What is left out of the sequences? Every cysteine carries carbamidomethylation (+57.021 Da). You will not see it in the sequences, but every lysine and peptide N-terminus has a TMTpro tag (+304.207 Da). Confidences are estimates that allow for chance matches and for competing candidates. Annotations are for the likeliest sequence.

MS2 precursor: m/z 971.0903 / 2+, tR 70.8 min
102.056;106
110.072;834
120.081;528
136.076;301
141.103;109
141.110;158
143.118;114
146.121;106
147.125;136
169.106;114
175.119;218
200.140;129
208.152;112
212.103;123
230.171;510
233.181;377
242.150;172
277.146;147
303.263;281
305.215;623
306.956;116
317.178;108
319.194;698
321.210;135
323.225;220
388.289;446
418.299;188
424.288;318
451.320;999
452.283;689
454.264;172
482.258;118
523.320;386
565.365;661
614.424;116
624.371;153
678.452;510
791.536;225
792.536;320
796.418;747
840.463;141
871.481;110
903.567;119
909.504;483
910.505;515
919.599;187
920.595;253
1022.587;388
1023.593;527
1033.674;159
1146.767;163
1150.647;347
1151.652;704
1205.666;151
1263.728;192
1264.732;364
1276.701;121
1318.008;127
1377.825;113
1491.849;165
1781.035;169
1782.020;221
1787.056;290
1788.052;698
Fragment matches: 120.081 immonium F | 305.215 whole tag | 424.288 a1 | 451.320 y1 | 452.283 b1 | 523.320 b2 | 565.365 y2 | 624.371 b3 | 678.452 y3 | 791.536 y4 | 796.418 b5 | 909.504 b6 | 910.505 b6 M+1 | 919.599 y5 | 1022.587 b7 | 1150.647 b8 | 1263.728 b9
Peptide: FATGDIIQIINK
Posterior probability: 0.99
Formula: C77[13C]14H151N17[15N]4O24; Calculated monoisotopic mass: 1940.1592 Da; Precursor error: +3.5 ppm; Matched intensity: 41%; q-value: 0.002; Protein match: 55 kDa erythrocyte membrane protein (MPP1, Q00013); Measured neutral mass: 1940.166 Da

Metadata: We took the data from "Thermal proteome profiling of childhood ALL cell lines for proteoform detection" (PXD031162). Material from Homo sapiens was analysed. Experimental condition: material: cells; health: childhood B cell precursor acute lymphoblastic leukemia; extract: soluble protein after heat treatment; fraction: 55. Digestion protease: trypsin. Mass spectrometer Q Exactive HF, fragmentation HCD.